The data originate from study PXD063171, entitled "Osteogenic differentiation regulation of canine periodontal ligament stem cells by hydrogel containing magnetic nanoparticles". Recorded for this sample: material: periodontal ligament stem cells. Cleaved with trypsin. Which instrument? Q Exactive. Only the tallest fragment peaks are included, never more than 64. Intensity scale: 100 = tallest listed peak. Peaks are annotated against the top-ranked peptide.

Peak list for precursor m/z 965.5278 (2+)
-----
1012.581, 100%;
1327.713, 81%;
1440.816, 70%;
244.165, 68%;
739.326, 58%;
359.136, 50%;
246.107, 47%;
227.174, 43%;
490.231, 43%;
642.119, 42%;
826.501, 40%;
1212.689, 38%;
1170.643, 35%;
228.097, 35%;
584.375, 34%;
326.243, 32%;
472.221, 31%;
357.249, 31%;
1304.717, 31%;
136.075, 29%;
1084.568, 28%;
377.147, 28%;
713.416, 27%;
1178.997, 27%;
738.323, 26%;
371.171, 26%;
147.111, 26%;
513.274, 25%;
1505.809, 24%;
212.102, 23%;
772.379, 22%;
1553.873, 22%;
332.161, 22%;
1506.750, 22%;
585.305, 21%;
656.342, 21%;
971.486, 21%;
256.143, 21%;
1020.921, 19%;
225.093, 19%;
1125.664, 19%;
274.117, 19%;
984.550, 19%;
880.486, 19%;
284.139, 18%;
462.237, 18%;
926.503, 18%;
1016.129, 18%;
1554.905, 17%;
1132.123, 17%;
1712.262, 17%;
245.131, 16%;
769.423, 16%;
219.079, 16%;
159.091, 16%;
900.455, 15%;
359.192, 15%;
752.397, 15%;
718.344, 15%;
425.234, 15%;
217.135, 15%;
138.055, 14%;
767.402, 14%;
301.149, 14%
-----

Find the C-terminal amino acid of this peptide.
Residue: lysine (K).

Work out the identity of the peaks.
147.111 y1 +K | 244.165 y2 +P | 357.249 y3 +L | 584.375 y5 +NI | 713.416 y6 +E | 826.501 y7 +L | 1012.581 y8 +W | 1125.664 y9 +I | 1212.689 y10 +S | 1327.713 y11 +D | 1440.816 y12 +L | 246.107 b3 +SAS | 377.147 b4 +M | 490.231 b5 +L | 718.344 b7 +LD | 228.097 b3-H2O | 359.136 b4-H2O | 472.221 b5-H2O | 585.305 b6-H2O | 900.455 b9-H2O | 462.237 a5 | 217.135 int(ML-CO) | 219.079 int(SM) | 245.131 int(ML) | 332.161 int(SML) | 159.091 imm(W)

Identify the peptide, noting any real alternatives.
SASMLLDSIWLENILPK
Posterior probability: 0.90
Probable co-eluting peptide: LLVVSNPVDILTYVAWK (2+, m/z 965.56): 227.174 b2 | 326.243 b3 | 767.402 y6 | 880.486 y7 | 1304.717 y11